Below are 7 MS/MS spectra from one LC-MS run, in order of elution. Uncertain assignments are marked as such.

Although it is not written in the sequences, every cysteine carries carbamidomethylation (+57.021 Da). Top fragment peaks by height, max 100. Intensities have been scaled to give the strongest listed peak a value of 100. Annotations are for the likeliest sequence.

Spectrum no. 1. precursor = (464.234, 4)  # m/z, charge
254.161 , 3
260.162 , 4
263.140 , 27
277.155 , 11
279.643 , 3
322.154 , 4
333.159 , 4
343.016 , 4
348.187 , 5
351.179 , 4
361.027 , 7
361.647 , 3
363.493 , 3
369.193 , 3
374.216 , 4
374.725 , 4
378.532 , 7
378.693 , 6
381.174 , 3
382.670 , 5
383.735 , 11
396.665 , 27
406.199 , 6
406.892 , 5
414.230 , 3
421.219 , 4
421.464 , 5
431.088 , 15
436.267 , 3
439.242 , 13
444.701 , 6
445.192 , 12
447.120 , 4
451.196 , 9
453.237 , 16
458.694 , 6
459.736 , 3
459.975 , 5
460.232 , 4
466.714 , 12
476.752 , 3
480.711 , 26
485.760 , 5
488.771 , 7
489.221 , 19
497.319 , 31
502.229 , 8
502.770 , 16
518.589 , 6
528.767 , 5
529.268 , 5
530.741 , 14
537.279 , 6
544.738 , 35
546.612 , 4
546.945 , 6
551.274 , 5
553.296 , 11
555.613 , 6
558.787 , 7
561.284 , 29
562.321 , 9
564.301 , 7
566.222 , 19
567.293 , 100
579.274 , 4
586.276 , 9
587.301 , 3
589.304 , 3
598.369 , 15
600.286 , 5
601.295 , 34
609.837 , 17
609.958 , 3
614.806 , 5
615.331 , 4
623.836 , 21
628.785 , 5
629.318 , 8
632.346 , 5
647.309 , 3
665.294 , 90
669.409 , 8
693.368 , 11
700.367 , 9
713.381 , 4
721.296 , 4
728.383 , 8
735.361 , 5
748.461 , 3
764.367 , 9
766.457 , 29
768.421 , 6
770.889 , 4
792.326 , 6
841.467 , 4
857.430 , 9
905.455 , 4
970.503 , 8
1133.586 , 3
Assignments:
mz,ion
497.319,y4+
561.284,y17+++
766.457,y7+
598.369,y5+
439.242,y8-NH3++
383.735,y7++
669.409,y6+
792.326,b9+
459.975,precursor-NH3++++
721.296,b8+
374.725,y7-H2O++
421.219,y17++++
748.461,y7-H2O+
459.736,precursor-H2O++++
Matches:
1) TAPAAEAAAPAQPATPRPK, carrying a calcium ion in place of two protons (+37.947 Da) at an undetermined site | about even, 40%
2) other | about even, 60%

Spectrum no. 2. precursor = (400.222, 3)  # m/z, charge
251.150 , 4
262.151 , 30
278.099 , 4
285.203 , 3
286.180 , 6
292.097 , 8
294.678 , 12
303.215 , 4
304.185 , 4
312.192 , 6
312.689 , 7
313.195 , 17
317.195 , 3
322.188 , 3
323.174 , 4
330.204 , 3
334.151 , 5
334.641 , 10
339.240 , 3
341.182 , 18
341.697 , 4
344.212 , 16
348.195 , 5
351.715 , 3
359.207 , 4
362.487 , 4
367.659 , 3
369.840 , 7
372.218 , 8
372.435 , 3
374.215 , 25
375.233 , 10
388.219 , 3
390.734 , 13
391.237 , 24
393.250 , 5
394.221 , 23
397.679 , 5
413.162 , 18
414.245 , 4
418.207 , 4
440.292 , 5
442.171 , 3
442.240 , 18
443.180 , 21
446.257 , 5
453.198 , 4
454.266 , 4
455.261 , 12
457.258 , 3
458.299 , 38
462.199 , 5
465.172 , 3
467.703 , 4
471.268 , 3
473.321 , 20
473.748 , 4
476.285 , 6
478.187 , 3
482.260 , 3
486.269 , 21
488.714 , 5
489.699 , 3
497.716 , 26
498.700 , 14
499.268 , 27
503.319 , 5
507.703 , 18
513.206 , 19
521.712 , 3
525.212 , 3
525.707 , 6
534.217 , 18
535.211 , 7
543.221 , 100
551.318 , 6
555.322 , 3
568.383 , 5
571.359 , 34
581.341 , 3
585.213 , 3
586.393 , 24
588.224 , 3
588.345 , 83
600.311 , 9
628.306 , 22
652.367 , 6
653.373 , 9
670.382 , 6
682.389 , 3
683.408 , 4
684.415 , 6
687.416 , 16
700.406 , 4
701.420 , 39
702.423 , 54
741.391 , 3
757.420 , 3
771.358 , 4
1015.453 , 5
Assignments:
mz,ion
571.359,y5+
262.151,y2+
499.268,b5+
394.221,precursor-H2O+++
628.306,b6+
442.240,b4+
313.195,b3+
375.233,y3+
600.311,a6+
286.180,y5++
414.245,a4+
341.697,y6-H2O++
700.406,y6+
285.203,a3+
757.420,y7+
471.268,a5+
682.389,y6-H2O+
741.391,b7+
Matches:
1) GRVEGELT(-h2o)LSR | highly likely, 85%
2) other | less likely, 15%
Modified residues: dehydration on T8
Calculated mass: 1197.6466 Da

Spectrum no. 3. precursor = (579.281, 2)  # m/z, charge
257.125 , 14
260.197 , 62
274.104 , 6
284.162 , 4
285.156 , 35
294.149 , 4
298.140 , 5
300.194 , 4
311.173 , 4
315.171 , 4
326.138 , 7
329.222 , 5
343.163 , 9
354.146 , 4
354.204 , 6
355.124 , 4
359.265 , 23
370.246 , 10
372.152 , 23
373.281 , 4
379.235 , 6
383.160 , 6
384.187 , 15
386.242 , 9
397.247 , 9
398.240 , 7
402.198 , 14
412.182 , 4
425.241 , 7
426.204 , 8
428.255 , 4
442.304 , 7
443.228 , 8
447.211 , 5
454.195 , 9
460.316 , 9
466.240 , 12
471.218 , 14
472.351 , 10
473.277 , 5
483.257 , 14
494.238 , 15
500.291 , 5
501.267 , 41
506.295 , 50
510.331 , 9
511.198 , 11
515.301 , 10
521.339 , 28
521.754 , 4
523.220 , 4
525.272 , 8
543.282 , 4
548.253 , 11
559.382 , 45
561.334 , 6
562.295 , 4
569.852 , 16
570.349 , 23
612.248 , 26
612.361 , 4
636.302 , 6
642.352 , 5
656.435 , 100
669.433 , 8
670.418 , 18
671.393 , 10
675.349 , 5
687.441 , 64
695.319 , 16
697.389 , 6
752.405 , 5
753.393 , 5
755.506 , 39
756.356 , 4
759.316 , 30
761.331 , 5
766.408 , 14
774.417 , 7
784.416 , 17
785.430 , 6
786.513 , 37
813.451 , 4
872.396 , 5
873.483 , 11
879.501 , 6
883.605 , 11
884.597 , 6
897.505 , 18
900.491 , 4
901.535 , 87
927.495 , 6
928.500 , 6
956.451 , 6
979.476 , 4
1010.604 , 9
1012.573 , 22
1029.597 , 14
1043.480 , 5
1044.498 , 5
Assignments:
mz,ion
285.156,b3+
759.316,y6+
612.248,y5+
695.319,y6-CH4SO+
511.198,y4+
548.253,y5-CH4SO+
370.246,a4+
398.240,b4+
872.396,y7+
1043.480,y9+
294.149,y2+
Matches:
1) LGNLFTGCM(ox)K with an M+1 precursor | more likely than not, 70%
2) other | less likely, 30%

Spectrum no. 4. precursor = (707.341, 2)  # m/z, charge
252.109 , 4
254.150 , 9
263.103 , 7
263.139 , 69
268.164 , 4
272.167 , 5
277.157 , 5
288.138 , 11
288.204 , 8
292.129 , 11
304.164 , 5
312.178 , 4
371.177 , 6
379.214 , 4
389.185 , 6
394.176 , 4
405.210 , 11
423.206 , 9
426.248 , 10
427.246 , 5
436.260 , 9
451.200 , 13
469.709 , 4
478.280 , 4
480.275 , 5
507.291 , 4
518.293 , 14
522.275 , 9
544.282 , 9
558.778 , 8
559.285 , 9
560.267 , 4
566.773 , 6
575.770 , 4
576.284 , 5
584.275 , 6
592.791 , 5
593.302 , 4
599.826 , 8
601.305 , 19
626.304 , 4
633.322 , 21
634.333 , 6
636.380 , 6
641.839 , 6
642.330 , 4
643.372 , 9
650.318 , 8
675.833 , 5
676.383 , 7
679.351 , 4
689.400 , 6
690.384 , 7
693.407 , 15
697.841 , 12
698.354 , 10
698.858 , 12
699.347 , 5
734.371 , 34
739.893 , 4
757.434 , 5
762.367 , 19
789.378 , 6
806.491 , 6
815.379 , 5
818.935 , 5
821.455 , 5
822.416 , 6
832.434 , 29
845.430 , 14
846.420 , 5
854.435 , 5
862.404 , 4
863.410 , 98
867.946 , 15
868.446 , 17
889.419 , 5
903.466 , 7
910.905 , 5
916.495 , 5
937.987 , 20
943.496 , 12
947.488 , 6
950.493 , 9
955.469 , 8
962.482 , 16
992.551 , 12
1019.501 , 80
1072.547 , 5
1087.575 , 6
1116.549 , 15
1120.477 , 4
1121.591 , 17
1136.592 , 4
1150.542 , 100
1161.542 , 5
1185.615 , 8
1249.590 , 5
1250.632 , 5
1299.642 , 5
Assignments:
mz,ion
1150.542,y10+
863.410,y7+
1019.501,y9+
263.139,b2+
633.322,y5+
762.367,y6+
962.482,y8+
518.293,y4+
451.200,b4+
697.841,precursor-H2O++
288.138,int(VMG)
405.210,y3+
423.206,y7-H2O++
389.185,int(MGVT)
566.773,y10-H2O++
1249.590,y11+
304.164,y2+
575.770,y10++
394.176,b3+
Matches:
1) YVMGVTEDITER with an M+1 precursor | almost certain, 99%
Modified residues: none
Calculated mass: 1411.6653 Da

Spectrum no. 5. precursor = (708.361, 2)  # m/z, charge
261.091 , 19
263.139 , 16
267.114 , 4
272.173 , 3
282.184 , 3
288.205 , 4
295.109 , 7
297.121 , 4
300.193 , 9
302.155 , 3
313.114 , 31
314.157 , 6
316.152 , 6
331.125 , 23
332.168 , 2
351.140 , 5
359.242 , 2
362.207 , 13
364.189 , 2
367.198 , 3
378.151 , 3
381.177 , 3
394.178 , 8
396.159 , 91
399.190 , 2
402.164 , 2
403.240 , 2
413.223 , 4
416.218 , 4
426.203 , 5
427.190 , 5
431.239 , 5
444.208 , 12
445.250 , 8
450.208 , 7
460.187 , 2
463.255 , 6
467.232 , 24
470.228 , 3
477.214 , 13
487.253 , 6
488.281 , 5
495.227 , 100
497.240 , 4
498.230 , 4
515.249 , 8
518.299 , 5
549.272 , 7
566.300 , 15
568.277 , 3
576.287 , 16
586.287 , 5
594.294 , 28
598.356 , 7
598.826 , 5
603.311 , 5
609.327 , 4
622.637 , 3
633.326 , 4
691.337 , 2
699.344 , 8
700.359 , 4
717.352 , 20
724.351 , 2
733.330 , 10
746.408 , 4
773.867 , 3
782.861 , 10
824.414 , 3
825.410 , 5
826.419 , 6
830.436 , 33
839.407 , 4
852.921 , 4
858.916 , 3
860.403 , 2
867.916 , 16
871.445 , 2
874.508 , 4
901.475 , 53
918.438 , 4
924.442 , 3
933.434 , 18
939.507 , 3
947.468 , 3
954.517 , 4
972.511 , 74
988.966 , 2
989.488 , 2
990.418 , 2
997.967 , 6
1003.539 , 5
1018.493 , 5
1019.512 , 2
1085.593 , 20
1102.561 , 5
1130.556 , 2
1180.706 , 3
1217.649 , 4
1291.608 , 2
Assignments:
mz,ion
972.511,y9+
901.475,y8+
830.436,y7+
313.114,b3-H2O+
331.125,b3+
717.352,y6+
1085.593,y10+
444.208,b4+
515.249,b5+
487.253,a5+
586.287,b6+
488.281,y4+
603.311,y5+
426.203,b4-H2O+
497.240,b5-H2O+
568.277,b6-H2O+
359.242,y3+
Matches:
1) N(deam)SQLAALNDELAR | highly likely, 95%
Modified residues: deamidation on N1
Calculated mass: 1414.7052 Da

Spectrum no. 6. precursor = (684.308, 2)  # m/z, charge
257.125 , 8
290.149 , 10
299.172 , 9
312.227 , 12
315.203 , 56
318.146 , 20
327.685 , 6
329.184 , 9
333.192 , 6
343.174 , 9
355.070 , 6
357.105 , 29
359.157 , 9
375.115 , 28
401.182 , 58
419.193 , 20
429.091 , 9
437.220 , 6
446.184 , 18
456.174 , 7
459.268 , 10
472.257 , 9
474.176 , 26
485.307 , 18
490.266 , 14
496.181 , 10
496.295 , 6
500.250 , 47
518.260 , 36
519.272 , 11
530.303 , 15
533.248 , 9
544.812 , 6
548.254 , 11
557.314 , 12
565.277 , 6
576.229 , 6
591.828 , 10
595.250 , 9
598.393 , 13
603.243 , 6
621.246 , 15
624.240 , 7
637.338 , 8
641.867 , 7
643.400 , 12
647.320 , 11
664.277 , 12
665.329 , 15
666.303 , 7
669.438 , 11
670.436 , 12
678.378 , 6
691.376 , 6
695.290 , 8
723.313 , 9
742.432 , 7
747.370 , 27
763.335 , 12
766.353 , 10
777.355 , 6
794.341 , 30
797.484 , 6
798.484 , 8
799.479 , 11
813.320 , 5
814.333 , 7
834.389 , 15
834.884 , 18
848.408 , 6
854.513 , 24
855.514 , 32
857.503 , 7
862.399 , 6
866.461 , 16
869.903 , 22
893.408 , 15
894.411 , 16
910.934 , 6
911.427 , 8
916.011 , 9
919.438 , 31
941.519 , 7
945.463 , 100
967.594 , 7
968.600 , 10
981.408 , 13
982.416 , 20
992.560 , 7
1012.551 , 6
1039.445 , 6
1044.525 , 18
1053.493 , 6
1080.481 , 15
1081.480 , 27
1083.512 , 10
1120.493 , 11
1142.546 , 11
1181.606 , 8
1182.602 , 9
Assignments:
mz,ion
357.105,b4-H2O+
375.115,b4+
747.370,y7+
474.176,b5+
621.246,b6+
1120.493,b11-H2O+
329.184,y3+
456.174,b5-H2O+
1039.445,b10+
603.243,b6-H2O+
Matches:
1) DDSGVFPGYTVPN | about even, 55%
2) other | about even, 45%

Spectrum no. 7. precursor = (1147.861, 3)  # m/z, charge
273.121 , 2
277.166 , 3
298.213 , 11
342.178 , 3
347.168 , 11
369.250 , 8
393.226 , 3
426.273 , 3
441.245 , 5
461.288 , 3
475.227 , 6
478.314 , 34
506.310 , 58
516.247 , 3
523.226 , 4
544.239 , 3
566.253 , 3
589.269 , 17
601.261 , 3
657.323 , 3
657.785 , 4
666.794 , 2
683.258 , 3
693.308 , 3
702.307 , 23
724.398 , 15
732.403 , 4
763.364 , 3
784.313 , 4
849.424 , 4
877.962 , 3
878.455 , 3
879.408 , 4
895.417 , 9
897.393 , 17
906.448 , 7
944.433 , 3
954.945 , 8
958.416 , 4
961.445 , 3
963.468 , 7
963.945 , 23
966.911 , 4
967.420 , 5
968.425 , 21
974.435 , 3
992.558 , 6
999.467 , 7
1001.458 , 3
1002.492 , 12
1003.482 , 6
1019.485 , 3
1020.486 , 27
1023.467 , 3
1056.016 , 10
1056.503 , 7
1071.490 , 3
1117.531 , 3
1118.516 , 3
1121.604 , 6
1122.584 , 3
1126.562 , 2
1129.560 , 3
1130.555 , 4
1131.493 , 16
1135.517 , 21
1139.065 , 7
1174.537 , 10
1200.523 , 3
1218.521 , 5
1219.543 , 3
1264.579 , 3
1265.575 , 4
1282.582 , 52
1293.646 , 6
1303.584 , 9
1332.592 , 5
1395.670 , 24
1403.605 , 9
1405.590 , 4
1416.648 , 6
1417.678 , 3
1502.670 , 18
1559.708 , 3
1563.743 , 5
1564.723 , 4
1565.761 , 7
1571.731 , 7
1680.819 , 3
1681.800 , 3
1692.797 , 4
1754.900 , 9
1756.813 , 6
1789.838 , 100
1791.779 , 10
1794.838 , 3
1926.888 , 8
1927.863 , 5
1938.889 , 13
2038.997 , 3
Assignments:
mz,ion
1282.582,y12+
1020.486,y10+
1395.670,y13+
702.307,b13++
1135.517,y11+
968.425,b9+
1502.670,b14+
897.393,b8+
589.269,y5+
1131.493,b10+
1938.889,y19+
347.168,y3+
1403.605,b13+
1565.761,y15+
906.448,y8+
963.468,y9+
475.227,y4+
1218.521,b11+
967.420,b19++ iso1
849.424,y7+
523.226,b5+
1265.575,y12-NH3+
657.785,b12-H2O++
784.313,b7+
966.911,b19++
1023.467,b20++
1559.708,b15+
342.178,int(NAVG)
1264.579,y12-H2O+
1680.819,y16+
1794.838,y17+
1071.490,b21-NH3++
566.253,b10++
961.445,y19-NH3++
1019.485,y20++
693.308,b13-H2O++
683.258,b6+
601.261,b11-NH3++
1200.523,b11-H2O+
273.121,int(SNA)
666.794,b12++
Matches:
1) AADHQCTIAYSNAVGSNDGLIFDGGGFLNQN(deam)GR with an M+1 precursor | highly likely, 90%
Modified residues: deamidation on N31
Calculated mass: 3439.5487 Da

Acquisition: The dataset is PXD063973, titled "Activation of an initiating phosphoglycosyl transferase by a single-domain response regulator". The sample is from Myxococcus xanthus DK 1622. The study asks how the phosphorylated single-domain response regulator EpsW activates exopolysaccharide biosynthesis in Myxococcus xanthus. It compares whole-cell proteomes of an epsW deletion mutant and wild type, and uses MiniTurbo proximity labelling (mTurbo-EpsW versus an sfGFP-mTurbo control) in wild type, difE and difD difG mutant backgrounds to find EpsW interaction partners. Conditions of this sample: strain: DK1622 background; material: cells. The digestion used trypsin. How were the spectra acquired? On Orbitrap Exploris 480, using HCD.